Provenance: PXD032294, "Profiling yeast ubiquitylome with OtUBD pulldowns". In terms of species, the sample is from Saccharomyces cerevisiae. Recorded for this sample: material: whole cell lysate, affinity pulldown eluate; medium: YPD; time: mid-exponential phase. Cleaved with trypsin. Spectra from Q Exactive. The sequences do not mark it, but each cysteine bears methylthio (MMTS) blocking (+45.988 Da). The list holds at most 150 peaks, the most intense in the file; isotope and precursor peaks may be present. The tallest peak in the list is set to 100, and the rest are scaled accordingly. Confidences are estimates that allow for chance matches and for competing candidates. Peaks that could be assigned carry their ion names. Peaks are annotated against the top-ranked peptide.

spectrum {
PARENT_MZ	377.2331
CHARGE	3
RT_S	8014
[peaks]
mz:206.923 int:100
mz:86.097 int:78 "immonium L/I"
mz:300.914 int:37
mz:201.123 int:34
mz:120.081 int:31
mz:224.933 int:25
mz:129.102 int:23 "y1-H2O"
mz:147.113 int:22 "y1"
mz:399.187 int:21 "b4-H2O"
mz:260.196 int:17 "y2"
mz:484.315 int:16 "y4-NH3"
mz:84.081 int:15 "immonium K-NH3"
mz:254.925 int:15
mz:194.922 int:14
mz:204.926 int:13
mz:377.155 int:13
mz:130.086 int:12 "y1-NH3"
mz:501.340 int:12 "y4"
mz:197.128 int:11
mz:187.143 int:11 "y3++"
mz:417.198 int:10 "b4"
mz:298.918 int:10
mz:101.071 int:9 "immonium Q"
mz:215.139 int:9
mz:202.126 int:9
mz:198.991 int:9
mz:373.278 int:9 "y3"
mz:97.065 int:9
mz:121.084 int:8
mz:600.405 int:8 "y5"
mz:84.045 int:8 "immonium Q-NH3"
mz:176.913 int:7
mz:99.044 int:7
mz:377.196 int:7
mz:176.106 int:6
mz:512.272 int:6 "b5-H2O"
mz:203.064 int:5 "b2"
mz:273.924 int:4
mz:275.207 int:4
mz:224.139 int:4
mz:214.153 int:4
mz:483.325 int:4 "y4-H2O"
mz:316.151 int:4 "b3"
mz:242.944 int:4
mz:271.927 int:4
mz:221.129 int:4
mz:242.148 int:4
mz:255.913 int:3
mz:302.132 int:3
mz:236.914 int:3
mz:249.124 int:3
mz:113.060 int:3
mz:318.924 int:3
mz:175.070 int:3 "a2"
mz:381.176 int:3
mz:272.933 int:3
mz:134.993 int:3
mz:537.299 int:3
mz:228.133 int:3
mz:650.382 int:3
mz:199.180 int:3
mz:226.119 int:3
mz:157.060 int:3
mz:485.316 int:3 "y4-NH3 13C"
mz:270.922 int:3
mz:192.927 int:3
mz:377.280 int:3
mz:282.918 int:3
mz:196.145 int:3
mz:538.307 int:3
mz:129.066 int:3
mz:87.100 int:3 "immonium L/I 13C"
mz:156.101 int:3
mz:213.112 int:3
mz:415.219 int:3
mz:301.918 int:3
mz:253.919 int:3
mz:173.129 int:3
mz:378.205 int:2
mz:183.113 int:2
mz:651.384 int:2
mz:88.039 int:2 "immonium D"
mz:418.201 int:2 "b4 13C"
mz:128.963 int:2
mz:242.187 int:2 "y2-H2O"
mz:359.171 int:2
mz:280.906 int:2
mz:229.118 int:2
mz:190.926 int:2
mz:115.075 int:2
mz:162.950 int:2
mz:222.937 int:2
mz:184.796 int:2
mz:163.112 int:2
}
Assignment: SDLTLVQILK [0.99]
Mods: none; Calculated mass: 1128.6754 Da; Error: +1.8 ppm; Intensity explained: 37%; Bond coverage: 8 of 9; Source protein: Exportin-1 (CRM1, P30822); Protein's organism: Saccharomyces cerevisiae; Measured neutral mass: 1128.677 Da; Stretches of unproven order: S1-D2